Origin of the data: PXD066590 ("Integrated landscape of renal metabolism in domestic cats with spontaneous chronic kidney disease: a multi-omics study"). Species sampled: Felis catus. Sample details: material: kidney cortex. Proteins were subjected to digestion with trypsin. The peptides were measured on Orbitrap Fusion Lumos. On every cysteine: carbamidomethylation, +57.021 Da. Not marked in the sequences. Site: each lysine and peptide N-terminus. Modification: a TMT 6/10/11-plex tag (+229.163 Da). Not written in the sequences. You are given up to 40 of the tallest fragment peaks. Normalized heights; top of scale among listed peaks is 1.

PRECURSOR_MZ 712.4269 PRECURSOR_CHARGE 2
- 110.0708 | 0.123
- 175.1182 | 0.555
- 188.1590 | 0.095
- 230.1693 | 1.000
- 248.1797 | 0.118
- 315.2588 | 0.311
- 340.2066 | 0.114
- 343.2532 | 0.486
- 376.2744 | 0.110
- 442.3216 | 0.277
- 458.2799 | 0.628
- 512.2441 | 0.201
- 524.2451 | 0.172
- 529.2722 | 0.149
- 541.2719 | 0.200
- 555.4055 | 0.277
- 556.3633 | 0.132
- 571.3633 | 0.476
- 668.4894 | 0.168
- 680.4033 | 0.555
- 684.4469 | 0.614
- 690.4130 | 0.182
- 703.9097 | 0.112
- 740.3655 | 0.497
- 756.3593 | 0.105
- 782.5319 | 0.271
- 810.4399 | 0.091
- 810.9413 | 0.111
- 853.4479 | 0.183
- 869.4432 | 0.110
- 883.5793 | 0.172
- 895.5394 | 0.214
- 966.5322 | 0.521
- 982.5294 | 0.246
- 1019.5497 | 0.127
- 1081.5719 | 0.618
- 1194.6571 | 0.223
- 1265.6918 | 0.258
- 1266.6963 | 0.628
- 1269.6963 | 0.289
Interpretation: LVLINTPPGDR, 99%
Chemical formula: C61[13C]4H111N16[15N]O18; Precursor error: -0.4 ppm; Protein: Hydroxypyruvate isomerase (putative) (HYI, A0ABI8AF89); Residues: 59-69; Taxon: Felis catus; Neutral mass: 1422.839 Da
What each peak is: 175.1182 y_1, 230.1693 tag ion, 315.2588 a_1, 343.2532 b_1, 442.3216 b_2, 524.2451 y_5-NH3, 541.2719 y_5, 555.4055 b_3, 668.4894 b_4, 703.9097 p-NH3++, 756.3593 y_7, 782.5319 b_5, 869.4432 y_8, 883.5793 b_6, 982.5294 y_9
Probably mixed in: IDIIPNPQER, 2+, precursor 712.41. Ions: 458.2799 b_2, 529.2722 y_4, 571.3633 b_3, 684.4469 b_4, 740.3655 y_6, 853.4479 y_7, 895.5394 b_6, 966.5322 y_8